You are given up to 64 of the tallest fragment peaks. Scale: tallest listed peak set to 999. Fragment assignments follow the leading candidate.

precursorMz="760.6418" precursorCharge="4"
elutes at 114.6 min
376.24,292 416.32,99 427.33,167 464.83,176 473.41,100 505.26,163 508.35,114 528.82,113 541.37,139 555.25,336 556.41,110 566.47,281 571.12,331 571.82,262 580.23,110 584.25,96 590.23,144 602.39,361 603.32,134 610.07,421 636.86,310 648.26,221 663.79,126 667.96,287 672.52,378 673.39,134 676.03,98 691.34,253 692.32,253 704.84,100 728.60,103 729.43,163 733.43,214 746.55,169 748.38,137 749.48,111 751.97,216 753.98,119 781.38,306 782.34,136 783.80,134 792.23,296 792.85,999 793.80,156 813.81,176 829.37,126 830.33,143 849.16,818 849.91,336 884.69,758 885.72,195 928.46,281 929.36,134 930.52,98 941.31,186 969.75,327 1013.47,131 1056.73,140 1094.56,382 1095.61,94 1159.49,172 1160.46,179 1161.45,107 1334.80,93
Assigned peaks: y(1) 376.24, y(5) 2+ 427.33, y(2) 505.26, y(7) 2+ 541.37, b(3) 555.25, b(3) iso1 556.41, y(13) 3+ 590.23, y(3) 602.39, y(3) iso1 603.32, y(8) 2+ 610.07, b(10) 2+ 636.86, b(11) 2+ 672.52, y(9) 2+ 691.34, y(18) 3+ 753.98, b(5) 781.38, b(5) iso1 782.34, y(11) 2+ 792.85, y(12) 2+ 849.16, y(13) 2+ 884.69, b(6) 928.46, b(6) iso1 929.36, y(14) 2+ 941.31, y(15) 2+ 969.75, y(16) 2+ 1013.47, y(17) 2+ 1056.73, b(9) 1159.49
Candidate sequences: {"(+229.16)-PNNPEFSSGLAIAMYHLDNHPEK(+229.16)": "99%"}
Modifications: a TMT 6/10/11-plex tag on the N-terminus and a TMT 6/10/11-plex tag on K23; Formula: C130[13C]8H209N33[15N]2O40S; Precursor mass error: +1.8 ppm; Explained intensity: 54%; Bond coverage: 16 of 22; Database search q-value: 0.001; Protein match: Interferon-induced protein with tetratricopeptide repeats 3 (IFIT3, O14879); Neutral mass: 3038.538 Da; Residues whose order the peaks leave open: P1-N3, P4-E5, A13-M14, L17-D18, N19-H20

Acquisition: The analysed material came from Homo sapiens. Protease for the digest: trypsin. The instrument was Orbitrap Fusion, and the fragmentation method was CID. Low-resolution MS/MS; allow 0.5 m/z on fragment masses.